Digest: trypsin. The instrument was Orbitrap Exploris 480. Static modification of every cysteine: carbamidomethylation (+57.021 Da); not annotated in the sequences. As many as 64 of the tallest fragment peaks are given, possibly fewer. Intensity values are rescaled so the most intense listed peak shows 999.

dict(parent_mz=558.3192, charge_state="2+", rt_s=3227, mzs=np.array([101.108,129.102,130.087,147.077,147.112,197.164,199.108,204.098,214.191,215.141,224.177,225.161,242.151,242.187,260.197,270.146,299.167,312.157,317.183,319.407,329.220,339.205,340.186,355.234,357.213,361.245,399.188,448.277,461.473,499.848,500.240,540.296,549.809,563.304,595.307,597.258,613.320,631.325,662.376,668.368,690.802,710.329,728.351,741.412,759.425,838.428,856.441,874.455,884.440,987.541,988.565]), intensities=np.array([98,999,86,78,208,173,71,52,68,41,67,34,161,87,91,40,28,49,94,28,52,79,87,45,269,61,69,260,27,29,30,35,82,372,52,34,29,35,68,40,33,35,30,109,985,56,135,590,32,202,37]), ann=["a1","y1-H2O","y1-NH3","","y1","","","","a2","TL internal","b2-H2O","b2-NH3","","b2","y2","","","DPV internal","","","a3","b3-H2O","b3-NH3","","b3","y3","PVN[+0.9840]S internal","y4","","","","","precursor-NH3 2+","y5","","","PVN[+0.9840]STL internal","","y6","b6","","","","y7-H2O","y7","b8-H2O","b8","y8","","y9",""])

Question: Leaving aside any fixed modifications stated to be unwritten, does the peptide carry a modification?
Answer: Yes. Present: deamidation on N6.

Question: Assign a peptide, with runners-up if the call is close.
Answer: KIDPVN[+0.9840]STLK
Match confidence: very high